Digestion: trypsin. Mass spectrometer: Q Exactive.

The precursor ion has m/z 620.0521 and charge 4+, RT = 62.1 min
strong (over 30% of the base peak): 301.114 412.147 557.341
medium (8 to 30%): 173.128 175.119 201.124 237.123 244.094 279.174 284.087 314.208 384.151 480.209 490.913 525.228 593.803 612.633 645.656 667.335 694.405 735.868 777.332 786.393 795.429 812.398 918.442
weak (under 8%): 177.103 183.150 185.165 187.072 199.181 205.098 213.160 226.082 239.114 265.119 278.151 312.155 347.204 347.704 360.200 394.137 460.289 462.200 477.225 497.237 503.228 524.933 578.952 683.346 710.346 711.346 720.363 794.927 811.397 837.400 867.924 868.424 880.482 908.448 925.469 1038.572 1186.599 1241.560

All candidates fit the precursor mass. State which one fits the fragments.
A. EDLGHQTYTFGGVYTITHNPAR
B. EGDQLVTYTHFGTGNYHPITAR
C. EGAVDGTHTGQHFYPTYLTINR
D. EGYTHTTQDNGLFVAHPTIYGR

Option B: EGDQLVTYTHFGTGNYHPITAR. The number of matched b and y ions is 1 for A, 20 for B, 3 for C and 2 for D.

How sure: confident
Marked peaks: 173.128 is internal-VT-CO | 175.119 is y1+ | 177.103 is internal-FG-CO | 185.165 is internal-LV-CO | 187.072 is b2+ | 201.124 is internal-VT | 205.098 is internal-FG | 213.160 is internal-LV | 237.123 is internal-TY-CO | 239.114 is internal-TH | 244.094 is internal-DQ | 265.119 is internal-TY | 279.174 is y5++ | 284.087 is b3-H2O+ | 301.114 is internal-GDQ | 314.208 is internal-LVT | 347.204 is y3+ | 347.704 is y6++ | 412.147 is b4-H2O+ | 460.289 is y4+ | 490.913 is y13+++ | 503.228 is internal-TYTH | 525.228 is b5-H2O+ | 557.341 is y5+ | 578.952 is y15+++ | 593.803 is y11++ | 612.633 is y16+++ | 645.656 is y17+++ | 667.335 is y12++ | 683.346 is y18+++ | 694.405 is y6+ | 735.868 is y13++ | 786.393 is y14++ | 867.924 is y15++ | 868.424 is y15++ iso1 | 918.442 is y16++ | 1186.599 is y11+